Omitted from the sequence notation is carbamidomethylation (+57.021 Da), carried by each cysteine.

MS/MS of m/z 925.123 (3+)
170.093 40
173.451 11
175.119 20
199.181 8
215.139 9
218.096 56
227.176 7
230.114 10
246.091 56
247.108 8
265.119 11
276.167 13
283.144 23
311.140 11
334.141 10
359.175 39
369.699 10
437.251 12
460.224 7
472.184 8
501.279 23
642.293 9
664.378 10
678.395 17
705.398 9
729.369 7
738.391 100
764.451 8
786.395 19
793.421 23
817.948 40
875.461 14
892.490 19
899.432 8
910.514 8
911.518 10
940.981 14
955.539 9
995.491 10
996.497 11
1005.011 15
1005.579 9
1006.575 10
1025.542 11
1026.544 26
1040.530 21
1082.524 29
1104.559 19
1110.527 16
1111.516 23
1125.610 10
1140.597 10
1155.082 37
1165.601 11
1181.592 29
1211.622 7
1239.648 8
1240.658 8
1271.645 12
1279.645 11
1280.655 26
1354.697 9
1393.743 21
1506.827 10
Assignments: 175.119 y_1 +R; 437.251 y_3 +YV; 678.395 y_5 +QI; 793.421 y_6 +D; 892.490 y_7 +V; 1005.579 y_8 +L; 1165.601 y_9 +C; 1279.645 y_10 +N; 227.176 b_2 +IL; 875.461 y_7-NH3; 199.181 a_2; 1006.575 y_8+i; 1280.655 y_10+i
Rank 1: ILTGKM(+15.99)HKFYEENCLVDQIYVR as its M+1 isotope
Estimated probability: 0.35
Next best: ILTGKM(+15.99)HKFYEEN(+0.98)CLVDQIYVR [0.15]
The extra dalton could be deamidation or an isotope peak.
Measured neutral mass: 2772.347 Da (M+1 peak)

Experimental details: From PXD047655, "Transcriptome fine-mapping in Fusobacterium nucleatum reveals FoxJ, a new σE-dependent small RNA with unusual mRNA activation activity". Organism(s): Fusobacterium nucleatum subsp. nucleatum ATCC 23726. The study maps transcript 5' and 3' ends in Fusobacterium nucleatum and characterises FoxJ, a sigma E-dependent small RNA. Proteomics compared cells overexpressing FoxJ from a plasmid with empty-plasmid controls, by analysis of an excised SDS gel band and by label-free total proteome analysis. The sample: strain: ATCC 23726; material: cells; genome: NZ_CP028109.1. Proteolysis was carried out with trypsin. Measured on Orbitrap Fusion (HCD).